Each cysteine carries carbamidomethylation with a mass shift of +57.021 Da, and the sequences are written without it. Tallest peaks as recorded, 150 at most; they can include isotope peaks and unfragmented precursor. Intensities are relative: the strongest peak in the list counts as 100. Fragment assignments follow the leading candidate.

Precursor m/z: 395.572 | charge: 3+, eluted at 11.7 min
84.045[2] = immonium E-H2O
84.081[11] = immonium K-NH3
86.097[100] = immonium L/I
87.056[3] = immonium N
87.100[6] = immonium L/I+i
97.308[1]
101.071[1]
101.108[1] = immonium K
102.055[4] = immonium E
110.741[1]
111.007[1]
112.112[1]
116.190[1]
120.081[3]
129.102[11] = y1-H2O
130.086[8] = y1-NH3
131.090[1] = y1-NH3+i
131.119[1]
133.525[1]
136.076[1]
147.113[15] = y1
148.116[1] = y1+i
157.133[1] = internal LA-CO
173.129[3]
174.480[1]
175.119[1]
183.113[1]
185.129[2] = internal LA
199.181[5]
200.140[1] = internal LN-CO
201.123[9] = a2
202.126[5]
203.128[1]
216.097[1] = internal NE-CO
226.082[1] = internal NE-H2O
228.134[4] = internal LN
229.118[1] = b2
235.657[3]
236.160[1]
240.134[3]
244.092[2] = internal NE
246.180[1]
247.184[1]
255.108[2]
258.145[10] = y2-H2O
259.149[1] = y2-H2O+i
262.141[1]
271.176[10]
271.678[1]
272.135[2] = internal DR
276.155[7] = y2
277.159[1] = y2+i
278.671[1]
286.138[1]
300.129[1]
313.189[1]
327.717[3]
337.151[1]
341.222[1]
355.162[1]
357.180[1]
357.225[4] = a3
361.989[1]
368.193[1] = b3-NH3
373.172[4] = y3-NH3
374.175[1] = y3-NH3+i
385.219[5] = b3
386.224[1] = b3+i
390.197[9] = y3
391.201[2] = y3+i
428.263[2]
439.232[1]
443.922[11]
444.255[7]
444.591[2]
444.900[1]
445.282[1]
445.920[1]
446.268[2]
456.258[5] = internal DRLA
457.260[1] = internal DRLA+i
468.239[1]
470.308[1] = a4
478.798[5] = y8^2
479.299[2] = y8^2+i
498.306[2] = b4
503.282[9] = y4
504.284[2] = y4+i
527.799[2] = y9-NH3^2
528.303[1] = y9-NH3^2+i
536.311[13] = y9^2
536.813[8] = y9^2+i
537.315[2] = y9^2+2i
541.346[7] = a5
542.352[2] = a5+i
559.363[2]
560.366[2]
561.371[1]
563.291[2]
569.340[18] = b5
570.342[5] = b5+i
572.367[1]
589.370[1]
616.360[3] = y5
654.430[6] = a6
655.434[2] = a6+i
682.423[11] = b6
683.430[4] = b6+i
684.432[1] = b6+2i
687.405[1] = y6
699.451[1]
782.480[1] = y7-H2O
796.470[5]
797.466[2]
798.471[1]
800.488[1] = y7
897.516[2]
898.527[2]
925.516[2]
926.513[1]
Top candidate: IDRLALLNEK 0.99
Modifications: none | Elemental formula: C52H93N15O16 | Explained intensity: 75% | Bond coverage: 9 of 9 | Source protein: Nuclear mitotic apparatus protein 1 (NUMA1, Q14980) | Protein positions: 258-267 | Precursor neutral mass: 1183.694 Da | Order not shown by the fragments: none

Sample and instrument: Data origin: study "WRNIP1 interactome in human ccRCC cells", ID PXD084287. The biological source of the sample is Homo sapiens. Cleaved with trypsin. The mass spectrometer used was Q Exactive HF, with HCD as the fragmentation method.